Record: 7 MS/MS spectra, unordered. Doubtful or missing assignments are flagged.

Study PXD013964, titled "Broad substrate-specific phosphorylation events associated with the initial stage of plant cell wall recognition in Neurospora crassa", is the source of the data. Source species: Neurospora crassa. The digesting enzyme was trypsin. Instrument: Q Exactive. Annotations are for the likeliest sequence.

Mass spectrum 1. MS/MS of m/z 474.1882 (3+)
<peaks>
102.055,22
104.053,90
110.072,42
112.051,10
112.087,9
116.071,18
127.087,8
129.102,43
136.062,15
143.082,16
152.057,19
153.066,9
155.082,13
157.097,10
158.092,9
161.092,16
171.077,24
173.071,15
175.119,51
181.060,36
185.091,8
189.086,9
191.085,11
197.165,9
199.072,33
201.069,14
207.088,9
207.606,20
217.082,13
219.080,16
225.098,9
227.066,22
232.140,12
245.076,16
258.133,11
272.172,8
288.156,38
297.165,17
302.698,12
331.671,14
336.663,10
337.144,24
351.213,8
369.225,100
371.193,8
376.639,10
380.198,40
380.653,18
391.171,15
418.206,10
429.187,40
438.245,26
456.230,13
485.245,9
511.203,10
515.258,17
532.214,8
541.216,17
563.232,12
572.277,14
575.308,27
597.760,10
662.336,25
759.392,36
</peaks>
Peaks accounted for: 175.119: y1, 272.172: y2, 369.225: y3, 337.144: y5(2+), 429.187: y7(2+), 245.076: b2, 158.092: y1-NH3, 351.213: y3-H2O, 438.245: y4-H3PO4, 575.308: y5-H3PO4, 288.156: y5-H3PO4(2+), 662.336: y6-H3PO4, 331.671: y6-H3PO4(2+), 759.392: y7-H3PO4, 380.198: y7-H3PO4(2+), 227.066: b2-H2O, 102.055: a1, 217.082: a2, 157.097: internal-PS-CO, 161.092: internal-ST-CO, 171.077: internal-ST-H2O, 185.091: internal-PS, 189.086: internal-ST, 191.085: internal-MS-CO, 201.069: internal-MS-H2O, 207.088: internal-SH-H2O, 219.080: internal-MS, 225.098: internal-SH, 104.053: imm M, 110.072: imm H, 112.087: imm R-NH3
Hits:
* EDMSTPSHS[+79.9663]PPR (confidence 0.99)
Chemical formula: C54H86N17O24PS
Precursor error: -4.4 ppm
Bond coverage: 6 of 11
Residues whose order the peaks leave open: E1-D2, M3-T5, P6-S7, H8-S9

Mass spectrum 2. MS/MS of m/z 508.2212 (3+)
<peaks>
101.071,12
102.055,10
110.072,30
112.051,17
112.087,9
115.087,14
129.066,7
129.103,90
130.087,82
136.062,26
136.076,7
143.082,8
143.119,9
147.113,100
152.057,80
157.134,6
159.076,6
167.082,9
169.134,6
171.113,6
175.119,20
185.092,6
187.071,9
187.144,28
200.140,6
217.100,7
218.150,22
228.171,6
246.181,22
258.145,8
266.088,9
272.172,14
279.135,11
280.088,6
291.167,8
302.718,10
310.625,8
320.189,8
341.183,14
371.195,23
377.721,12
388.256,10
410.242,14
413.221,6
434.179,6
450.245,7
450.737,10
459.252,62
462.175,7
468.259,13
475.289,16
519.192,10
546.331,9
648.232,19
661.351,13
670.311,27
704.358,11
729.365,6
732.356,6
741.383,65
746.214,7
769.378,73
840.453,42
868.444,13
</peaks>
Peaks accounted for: 147.113: y1, 218.150: y2, 388.256: y4, 475.289: y5, 546.331: y6, 661.351: y7, 129.103: y1-H2O, 130.087: y1-NH3, 200.140: y2-H2O, 280.088: b5-H2O(2+), 746.214: b7-NH3, 101.071: a1, 258.145: internal-SGL, 102.055: imm E, 110.072: imm H
Hits:
* QGS[+79.9663]SHGEVDASGLAK (confidence 0.50)
* QGSS[+79.9663]HGEVDASGLAK (confidence 0.40)

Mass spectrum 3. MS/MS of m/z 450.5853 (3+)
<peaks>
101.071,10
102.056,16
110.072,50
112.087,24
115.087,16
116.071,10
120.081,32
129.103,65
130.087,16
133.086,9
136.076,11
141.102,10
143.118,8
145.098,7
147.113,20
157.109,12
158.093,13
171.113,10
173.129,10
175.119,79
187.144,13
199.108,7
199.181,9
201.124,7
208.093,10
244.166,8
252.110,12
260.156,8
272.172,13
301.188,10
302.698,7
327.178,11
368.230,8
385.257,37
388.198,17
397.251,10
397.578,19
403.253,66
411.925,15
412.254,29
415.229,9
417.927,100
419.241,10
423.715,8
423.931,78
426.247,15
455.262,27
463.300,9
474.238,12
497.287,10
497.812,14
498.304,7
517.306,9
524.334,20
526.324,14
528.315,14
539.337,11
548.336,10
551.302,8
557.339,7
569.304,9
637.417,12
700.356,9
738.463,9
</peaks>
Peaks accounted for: 175.119: y1, 385.257: y3, 463.300: y8(2+), 157.109: y1-H2O, 158.093: y1-NH3, 368.230: y3-NH3, 524.334: y4-NH3, 637.417: y5-NH3, 738.463: y6-NH3, 497.812: y9-H3PO4(2+), 548.336: y10-H3PO4(2+), 327.178: b3-H3PO4, 426.247: b4-H3PO4, 497.287: b5-H3PO4, 474.238: b8-H2O(2+), 539.337: b10-H3PO4(2+), 417.927: prec-H3PO4(3+), 112.087: imm R-NH3
Hits:
* RTS[+79.9663]VATIRPIR (confidence 0.90)
* RT[+79.9663]SVATIRPIR (confidence 0.05)
Chemical formula: C54H101N20O18P
Precursor error: +0.0 ppm
Bond coverage: 3 of 10
Residues whose order the peaks leave open: R1-S3, V4-R8, P9-I10

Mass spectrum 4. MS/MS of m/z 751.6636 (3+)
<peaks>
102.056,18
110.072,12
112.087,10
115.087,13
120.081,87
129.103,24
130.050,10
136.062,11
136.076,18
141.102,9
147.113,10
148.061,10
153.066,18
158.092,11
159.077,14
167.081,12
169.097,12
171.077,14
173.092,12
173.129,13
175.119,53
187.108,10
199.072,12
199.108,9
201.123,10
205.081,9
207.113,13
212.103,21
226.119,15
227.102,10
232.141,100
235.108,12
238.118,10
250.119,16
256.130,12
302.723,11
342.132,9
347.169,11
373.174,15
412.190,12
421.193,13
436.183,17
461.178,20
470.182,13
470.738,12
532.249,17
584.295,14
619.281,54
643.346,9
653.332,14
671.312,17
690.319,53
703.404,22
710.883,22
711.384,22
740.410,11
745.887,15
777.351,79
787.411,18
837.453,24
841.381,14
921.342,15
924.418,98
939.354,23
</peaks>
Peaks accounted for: 175.119: y1, 232.141: y2, 347.169: y3, 532.249: y5, 619.281: y6, 690.319: y7, 777.351: y8, 924.418: y9, 158.092: y1-NH3, 671.312: b6-H3PO4, 939.354: b8-H2O, 470.182: b8-H2O(2+), 102.056: a1, 159.077: internal-SA, 169.097: internal-VS-H2O, 173.129: internal-TV-CO, 187.108: internal-VS, 201.123: internal-TV, 207.113: internal-FS-CO, 235.108: internal-FS, 112.087: imm R-NH3, 120.081: imm F
Hits:
* ERS[+79.9663]QSTSTVSSVFSASNADGR (confidence 0.30)
* ERSQS[+79.9663]TSTVSSVFSASNADGR (confidence 0.25)
* ERSQSTS[+79.9663]TVSSVFSASNADGR (confidence 0.10)
* ERSQST[+79.9663]STVSSVFSASNADGR (confidence 0.10)
* other (confidence 0.25)

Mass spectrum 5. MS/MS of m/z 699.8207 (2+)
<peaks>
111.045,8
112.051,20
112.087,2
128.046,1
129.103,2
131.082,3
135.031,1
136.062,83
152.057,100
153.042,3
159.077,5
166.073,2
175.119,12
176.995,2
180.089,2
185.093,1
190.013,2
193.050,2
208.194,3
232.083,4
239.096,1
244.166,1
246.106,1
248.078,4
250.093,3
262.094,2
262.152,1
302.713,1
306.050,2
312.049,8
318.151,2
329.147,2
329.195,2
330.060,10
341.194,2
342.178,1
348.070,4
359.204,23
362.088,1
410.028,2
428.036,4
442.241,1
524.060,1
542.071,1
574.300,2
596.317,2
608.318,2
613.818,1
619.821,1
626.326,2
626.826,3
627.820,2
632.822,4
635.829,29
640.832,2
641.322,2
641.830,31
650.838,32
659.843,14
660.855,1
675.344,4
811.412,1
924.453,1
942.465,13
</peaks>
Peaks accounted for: 175.119: y1, 262.152: y2, 359.204: y3, 159.077: b2, 246.106: b3, 675.344: b7, 341.194: y3-H2O, 342.178: y3-NH3, 442.241: y4-H3PO4, 626.326: y6-H3PO4, 329.147: b4-H2O, 942.465: b10-H3PO4, 131.082: a2, 650.838: prec-H3PO4(2+), 329.195: internal-TAR, 112.087: imm R-NH3
Hits:
* SASTTARPST[+79.9663]PSR (confidence 0.95)
* SASTTARPS[+79.9663]TPSR (confidence 0.05)
Chemical formula: C52H92N19O24P
Precursor error: -2.3 ppm
Bond coverage: 6 of 12
Residues whose order the peaks leave open: S1-A2, T4-R7, P8-T10

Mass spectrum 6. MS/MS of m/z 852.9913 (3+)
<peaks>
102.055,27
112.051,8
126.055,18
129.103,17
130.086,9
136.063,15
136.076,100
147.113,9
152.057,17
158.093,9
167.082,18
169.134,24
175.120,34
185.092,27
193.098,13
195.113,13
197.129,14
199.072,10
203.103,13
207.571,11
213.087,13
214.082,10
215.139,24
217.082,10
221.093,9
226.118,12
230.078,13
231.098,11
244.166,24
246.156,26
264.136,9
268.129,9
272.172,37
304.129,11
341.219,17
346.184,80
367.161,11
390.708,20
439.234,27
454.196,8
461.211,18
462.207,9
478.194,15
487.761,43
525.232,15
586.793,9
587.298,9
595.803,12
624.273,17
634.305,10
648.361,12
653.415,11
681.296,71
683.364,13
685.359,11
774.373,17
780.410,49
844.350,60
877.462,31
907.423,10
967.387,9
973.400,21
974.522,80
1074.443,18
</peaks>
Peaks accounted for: 175.120: y1, 346.184: y3, 461.211: y4, 624.273: y5, 681.296: y6, 844.350: y7, 973.400: y8, 1074.443: y9, 158.093: y1-NH3, 304.129: y5-NH3(2+), 214.082: b3-H2O, 478.194: b5-H3PO4, 967.387: b10-H3PO4, 230.078: internal-DGG, 102.055: imm E, 136.076: imm Y
Hits:
* SSGYT[+79.9663]PDGGYSETTTEYGYDGNR (confidence 0.40)
* S[+79.9663]SGYTPDGGYSETTTEYGYDGNR (confidence 0.15)
* SS[+79.9663]GYTPDGGYSETTTEYGYDGNR (confidence 0.10)
* SSGYTPDGGYSET[+79.9663]TTEYGYDGNR (confidence 0.05)
* other (confidence 0.30)

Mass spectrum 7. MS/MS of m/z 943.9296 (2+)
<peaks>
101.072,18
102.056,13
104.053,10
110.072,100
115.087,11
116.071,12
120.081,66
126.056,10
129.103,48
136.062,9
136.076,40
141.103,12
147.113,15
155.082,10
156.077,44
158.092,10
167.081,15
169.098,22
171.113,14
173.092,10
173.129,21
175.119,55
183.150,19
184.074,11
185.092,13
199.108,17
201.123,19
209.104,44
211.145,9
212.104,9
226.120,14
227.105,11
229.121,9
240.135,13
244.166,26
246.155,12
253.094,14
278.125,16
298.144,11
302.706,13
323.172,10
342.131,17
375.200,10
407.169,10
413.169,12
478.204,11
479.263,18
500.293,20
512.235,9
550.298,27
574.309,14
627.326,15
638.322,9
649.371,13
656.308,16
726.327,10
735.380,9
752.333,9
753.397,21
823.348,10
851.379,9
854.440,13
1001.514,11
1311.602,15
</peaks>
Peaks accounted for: 156.077: y1, 726.327: y7, 229.121: b2, 479.263: b4, 550.298: b5, 649.371: b6, 209.104: y2-H2O, 201.123: a2, 102.056: imm E, 104.053: imm M, 110.072: imm H, 120.081: imm F
Hits:
* DLLHAVFT[+79.9663]PSPEAMAAH (confidence 0.70)
* DLLHAVFTPS[+79.9663]PEAMAAH (confidence 0.20)